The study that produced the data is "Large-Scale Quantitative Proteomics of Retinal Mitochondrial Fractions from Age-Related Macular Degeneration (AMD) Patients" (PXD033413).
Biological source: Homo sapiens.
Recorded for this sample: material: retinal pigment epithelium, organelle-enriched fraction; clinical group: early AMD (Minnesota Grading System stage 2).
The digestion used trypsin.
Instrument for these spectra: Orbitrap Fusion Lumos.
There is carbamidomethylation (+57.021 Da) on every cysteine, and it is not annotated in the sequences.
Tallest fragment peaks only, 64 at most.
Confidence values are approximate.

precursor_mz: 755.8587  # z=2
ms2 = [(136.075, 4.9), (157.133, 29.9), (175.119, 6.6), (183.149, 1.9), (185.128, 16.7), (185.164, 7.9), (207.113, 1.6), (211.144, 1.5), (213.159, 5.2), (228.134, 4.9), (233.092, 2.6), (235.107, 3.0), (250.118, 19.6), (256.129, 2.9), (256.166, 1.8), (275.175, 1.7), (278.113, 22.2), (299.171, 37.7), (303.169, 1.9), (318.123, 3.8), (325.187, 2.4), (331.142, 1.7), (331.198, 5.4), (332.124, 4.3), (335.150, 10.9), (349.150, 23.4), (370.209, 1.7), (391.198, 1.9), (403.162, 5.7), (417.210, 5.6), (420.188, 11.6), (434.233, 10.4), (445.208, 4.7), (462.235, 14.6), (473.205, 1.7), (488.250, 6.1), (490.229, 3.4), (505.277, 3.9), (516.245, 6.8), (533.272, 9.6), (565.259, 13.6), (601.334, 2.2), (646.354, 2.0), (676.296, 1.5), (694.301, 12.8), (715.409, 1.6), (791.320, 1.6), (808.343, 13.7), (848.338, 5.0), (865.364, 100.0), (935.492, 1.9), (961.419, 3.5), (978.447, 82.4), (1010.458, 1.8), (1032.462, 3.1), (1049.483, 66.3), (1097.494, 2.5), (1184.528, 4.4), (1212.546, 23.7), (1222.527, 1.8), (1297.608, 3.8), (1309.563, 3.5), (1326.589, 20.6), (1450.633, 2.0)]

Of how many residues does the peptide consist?
The peptide has 13 residues.

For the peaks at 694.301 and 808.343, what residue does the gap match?
The match is asparagine (N): gap 114.042, residue mass 114.043.

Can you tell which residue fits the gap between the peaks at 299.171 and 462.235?
Gap of 163.064 observed, consistent with residue mass 163.063 for tyrosine (Y).

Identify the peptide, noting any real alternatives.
{"AINYALGNEMVCR": "confident"}

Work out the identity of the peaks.
136.075: immonium Y
157.133: a2
175.119: y1
185.128: b2
207.113: internal YA-28
228.134: internal IN
235.107: internal YA
250.118: internal NY-28
278.113: internal NY
299.171: b3
318.123: y2-17
335.150: y2
349.150: internal NYA
391.198: internal INY
445.208: b4-17
462.235: b4
505.277: a5
516.245: b5-17
533.272: b5
565.259: y4
646.354: b6
694.301: y5
791.320: y6-17
808.343: y6
848.338: y7-17
865.364: y7
961.419: y8-17
978.447: y8
1032.462: y9-17
1049.483: y9
1212.546: y10
1309.563: y11-17
1326.589: y11

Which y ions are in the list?
y1, y2, y4, y5, y6, y7, y8, y9, y10 and y11.

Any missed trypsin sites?
None present.

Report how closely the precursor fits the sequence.
The mass error is -2.6 ppm, as the calculated m/z is 755.8607.

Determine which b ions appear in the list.
b2, b3, b4, b5 and b6.